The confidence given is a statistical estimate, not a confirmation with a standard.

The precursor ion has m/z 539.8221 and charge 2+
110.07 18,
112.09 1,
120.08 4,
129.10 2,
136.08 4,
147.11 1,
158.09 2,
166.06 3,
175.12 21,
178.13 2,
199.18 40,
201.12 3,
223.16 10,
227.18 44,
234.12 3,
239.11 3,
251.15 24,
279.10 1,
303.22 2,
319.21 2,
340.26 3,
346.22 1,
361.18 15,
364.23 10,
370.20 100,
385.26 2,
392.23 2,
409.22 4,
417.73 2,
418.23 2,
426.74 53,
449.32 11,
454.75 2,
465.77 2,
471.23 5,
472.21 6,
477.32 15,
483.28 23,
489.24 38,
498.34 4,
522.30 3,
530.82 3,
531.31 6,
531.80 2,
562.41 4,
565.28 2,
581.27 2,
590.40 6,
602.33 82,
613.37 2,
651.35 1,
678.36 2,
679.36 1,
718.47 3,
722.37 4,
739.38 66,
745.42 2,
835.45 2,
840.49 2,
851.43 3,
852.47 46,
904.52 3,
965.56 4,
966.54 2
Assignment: LLLHLQGER
Probability correct: 99%
PTMs: none; Calculated monoisotopic mass: 1077.6295 Da; Mass error: +0.2 ppm; Matched intensity: 90%; Bond coverage: 7 of 8; Observed mass: 1077.630 Da; Order taken from the database: G7-E8
What each peak is: y6^2+ (370.20), y5 (602.33), y6 (739.38), y7^2+ (426.74), y7 (852.47), b2 (227.18), a2 (199.18), y4 (489.24), internal LH (251.15), y8^2+ (483.28), y1 (175.12), imm. H (110.07), y3 (361.18), b4 (477.32), a4 (449.32), internal LLH (364.23), internal LH-CO (223.16), b5 (590.40), parent-NH3^2+ (531.31), y4-NH3 (472.21), y4-H2O (471.23), a5 (562.41), y8 (965.56), b8 (904.52), b3 (340.26), parent-H2O^2+ (530.82), y7-NH3^2+ (418.23), y7-NH3 (835.45), y7-H2O^2+ (417.73), y1-NH3 (158.09), imm. R-NH3 (112.09)

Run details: Conditions of this sample: run type: standard. Acquired with HCD fragmentation. Material: synthetic peptides.